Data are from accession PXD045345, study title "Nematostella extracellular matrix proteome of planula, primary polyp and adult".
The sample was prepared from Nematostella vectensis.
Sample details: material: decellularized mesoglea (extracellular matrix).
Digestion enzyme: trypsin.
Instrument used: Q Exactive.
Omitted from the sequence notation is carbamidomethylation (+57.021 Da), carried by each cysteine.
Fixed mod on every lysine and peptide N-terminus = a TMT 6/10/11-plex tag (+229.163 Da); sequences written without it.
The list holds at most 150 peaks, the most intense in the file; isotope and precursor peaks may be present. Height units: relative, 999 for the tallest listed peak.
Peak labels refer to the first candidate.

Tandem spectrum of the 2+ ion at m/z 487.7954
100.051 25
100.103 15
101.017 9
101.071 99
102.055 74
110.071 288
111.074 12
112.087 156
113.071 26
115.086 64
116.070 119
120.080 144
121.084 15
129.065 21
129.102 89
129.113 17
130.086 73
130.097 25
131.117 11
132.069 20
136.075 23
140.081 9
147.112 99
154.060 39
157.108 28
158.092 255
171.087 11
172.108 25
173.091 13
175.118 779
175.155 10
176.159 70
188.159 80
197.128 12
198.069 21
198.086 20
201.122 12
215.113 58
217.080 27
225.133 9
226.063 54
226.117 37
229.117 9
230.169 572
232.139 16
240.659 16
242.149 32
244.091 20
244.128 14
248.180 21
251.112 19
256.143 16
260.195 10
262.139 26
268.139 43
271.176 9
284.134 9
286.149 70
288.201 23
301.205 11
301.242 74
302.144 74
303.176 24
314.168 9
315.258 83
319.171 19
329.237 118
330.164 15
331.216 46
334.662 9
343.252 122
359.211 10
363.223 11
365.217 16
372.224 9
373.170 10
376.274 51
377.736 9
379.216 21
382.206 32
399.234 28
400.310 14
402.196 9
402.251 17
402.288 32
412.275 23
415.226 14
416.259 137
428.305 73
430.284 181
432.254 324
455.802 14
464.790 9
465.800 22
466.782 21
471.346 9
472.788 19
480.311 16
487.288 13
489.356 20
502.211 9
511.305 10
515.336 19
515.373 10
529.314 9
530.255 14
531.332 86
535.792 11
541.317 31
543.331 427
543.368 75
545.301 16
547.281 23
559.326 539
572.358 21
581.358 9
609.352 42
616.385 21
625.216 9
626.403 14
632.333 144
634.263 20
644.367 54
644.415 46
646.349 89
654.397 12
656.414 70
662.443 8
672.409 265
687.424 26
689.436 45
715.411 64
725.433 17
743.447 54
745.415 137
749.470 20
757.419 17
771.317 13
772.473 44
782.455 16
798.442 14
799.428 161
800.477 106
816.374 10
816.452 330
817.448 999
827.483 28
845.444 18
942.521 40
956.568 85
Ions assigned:
175.12	y1
232.14	y2
319.17	y3
432.25	y4
547.28	y5
646.35	y6
329.24	b1
428.31	b2
543.33	b3
656.41	b4
743.45	b5
157.11	y1-H2O
158.09	y1-NH3
215.11	y2-NH3
302.14	y3-NH3
415.23	y4-NH3
530.26	y5-NH3
725.43	b5-H2O
782.46	b6-H2O
301.24	a1
400.31	a2
515.34	a3
373.17	internal-DISG
112.09	immonium R-NH3
129.11	immonium R
230.17	intact tag
Candidate peptides:
* VVDISGR | 99%
Chemical formula: C39[13C]4H76N11[15N]O13
Precursor error: +0.3 ppm
Bonds covered: 6 of 6
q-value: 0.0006
From protein: Dynactin subunit 1 (NEMVEDRAFT_v1g81224, A7RGS4)
Residues: 1094-1100
Species: Nematostella vectensis
Measured neutral mass: 973.576 Da
Order not fixed by the main ion series: none